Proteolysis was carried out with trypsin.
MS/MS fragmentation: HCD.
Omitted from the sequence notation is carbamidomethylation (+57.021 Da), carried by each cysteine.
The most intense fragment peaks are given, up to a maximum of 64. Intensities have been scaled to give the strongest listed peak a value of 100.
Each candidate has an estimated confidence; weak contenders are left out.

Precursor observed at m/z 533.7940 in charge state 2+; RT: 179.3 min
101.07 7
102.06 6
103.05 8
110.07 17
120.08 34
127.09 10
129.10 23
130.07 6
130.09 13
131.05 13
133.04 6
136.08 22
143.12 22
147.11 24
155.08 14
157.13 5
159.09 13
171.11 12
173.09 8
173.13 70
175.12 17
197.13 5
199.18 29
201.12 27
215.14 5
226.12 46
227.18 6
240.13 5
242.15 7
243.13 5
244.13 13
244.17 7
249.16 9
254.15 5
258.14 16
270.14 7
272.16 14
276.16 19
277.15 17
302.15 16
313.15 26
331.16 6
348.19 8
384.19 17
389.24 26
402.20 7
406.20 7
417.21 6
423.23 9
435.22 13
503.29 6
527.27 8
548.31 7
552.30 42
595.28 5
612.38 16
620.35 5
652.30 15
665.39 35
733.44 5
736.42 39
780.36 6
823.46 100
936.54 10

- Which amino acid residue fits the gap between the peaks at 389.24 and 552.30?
  Gap of 163.06 observed, consistent with residue mass 163.06 for tyrosine (Y).

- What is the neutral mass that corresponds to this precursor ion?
  Using (m/z − 1.00728) × 2, the mass is 1065.573 Da.

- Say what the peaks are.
  y1 +K (147.11); y2 +E (276.16); y3 +L (389.24); y4 +Y (552.30); y5 +I (665.39); y6 +A (736.42); y7 +S (823.46); y8 +L (936.54); b1 +[Carbamyl]-S (131.05); b2 +L (244.13); b3 +S (331.16); b4 +A (402.20); y1-H2O (129.10); y1-NH3 (130.09); y2-H2O (258.14); b2-H2O (226.12); b3-H2O (313.15); b4-H2O (384.19); a1 (103.05); int(LS-CO) (173.13); int(LS) (201.12); int(LE-CO) (215.14); int(LE) (243.13); int(IY-CO) (249.16); int(LSA-H2O) (254.15); int(LSA) (272.16); int(IY) (277.15); int(AIY) (348.19); int(YLE) (406.20); int(SAIY) (435.22); immonium E (102.06); immonium Y (136.08)

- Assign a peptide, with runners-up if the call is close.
  [Carbamyl]-SLSAIYLEK 99%

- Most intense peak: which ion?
  Assignment for m/z 823.46: y7, i.e. the last 7 residues (SAIYLEK), charge 1+.

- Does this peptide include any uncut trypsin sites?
  No, none.

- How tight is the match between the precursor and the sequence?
  Since the calculated m/z is 533.7926, the error works out to +2.6 ppm.